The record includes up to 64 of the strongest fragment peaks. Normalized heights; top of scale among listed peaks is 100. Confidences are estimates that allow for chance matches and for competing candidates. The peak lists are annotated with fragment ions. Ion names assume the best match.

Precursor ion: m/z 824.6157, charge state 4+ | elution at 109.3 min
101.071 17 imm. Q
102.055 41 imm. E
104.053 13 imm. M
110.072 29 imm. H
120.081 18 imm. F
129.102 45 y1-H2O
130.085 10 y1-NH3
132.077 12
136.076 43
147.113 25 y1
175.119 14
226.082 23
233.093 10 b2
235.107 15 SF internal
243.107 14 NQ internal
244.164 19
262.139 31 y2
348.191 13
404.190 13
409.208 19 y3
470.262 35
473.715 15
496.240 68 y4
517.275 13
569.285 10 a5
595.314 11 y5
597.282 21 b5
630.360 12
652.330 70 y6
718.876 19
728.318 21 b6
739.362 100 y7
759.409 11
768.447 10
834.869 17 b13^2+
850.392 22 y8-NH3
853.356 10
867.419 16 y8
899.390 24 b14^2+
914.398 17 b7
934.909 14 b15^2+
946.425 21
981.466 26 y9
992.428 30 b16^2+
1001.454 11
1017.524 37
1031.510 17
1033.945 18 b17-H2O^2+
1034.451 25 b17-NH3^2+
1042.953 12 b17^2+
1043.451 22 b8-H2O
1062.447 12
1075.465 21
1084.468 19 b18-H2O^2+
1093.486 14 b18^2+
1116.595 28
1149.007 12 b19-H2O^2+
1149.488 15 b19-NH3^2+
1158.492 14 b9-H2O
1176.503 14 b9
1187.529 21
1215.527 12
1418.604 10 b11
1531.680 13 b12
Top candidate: MTVAH(cam)MWFDNQIHEADTTENQSGVSFDK
Confidence: 70%
Precursor neutral mass: 3294.434 Da

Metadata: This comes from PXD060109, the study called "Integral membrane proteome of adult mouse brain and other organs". Species sampled: Mus musculus. The sample: genotype: wild type; material: kidney; extract: integral membrane fraction (carbonate-extracted); time: adult. Cleaved with trypsin.